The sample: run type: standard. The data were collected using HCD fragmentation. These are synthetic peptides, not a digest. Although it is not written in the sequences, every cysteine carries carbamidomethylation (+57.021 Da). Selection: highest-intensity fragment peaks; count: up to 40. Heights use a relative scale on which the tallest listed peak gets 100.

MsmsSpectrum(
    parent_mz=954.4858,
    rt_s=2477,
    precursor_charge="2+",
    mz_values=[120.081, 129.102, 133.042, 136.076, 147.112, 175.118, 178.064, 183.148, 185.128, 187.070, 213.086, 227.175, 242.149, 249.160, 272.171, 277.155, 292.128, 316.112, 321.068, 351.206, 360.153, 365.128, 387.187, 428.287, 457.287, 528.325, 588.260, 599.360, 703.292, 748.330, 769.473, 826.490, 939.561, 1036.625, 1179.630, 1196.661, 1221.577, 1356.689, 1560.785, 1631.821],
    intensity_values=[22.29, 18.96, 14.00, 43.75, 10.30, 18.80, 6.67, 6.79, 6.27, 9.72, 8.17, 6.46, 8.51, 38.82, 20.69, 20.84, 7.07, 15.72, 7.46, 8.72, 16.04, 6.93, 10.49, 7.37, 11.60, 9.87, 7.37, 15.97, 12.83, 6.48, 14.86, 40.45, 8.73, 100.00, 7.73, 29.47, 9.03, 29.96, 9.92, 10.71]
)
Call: YLAGFCCPLGGLAAGKPR
Posterior probability: 99%
Alternative assignments: none close
Mods: only the fixed ones
Theoretical neutral mass: 1906.9546 Da
Share of listed intensity explained: 75%
Residues the ladder does not order: Y1-L2, G4-F5, G11-L12, G15-K16
Marked peaks: 120.081: imm. F | 133.042: imm. C(cam) | 136.076: imm. Y | 175.118: y1 | 185.128: LA internal | 242.149: LAG internal | 249.160: a2 | 272.171: y2 | 277.155: b2 | 321.068: CC internal | 365.128: GFC internal | 457.287: y4 | 528.325: y5 | 599.360: y6 | 769.473: y8 | 826.490: y9 | 939.561: y10 | 1036.625: y11 | 1179.630: y12-17 | 1196.661: y12 | 1356.689: y13 | 1560.785: y15 | 1631.821: y16